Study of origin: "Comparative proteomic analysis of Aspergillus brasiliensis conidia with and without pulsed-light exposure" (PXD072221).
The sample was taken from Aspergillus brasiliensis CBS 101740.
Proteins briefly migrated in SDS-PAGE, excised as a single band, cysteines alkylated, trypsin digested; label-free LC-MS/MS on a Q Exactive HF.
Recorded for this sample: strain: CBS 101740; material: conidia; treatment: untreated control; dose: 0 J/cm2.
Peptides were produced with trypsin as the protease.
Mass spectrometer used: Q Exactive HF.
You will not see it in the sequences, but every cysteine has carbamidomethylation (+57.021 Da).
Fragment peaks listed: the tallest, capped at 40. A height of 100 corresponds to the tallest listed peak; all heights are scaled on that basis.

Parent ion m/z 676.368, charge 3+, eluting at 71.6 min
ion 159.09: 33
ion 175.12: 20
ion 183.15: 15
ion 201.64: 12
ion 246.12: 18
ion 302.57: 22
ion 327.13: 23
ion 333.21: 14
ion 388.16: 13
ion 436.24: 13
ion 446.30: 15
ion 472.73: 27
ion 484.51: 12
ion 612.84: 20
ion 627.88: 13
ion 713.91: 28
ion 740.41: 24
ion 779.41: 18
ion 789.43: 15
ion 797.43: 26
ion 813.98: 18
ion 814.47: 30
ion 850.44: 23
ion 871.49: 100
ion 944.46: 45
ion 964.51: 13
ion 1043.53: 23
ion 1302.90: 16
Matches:
1. GFHVSLVGM[Oxidation]VLPNDVISVK: 0.90
Modifications: oxidation on M9
Formula: C92H151N23O26S
Theoretical neutral mass: 2026.0921 Da
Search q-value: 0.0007
Protein match: Fatty acid synthase subunit beta (ASPBRDRAFT_194025, A0A1L9UV02)
Position in protein: 1633-1651
Observed mass: 2026.082 Da
Order taken from the database: G1-V7, P12-V15, S17-K19
Assigned peaks: 327.13 is int(PND), 333.21 is y3, 436.24 is y8++, 446.30 is y4, 472.73 is b9++, 740.41 is b7, 779.41 is b8-H2O, 797.43 is b8, 871.49 is y8, 944.46 is b9, 1043.53 is b10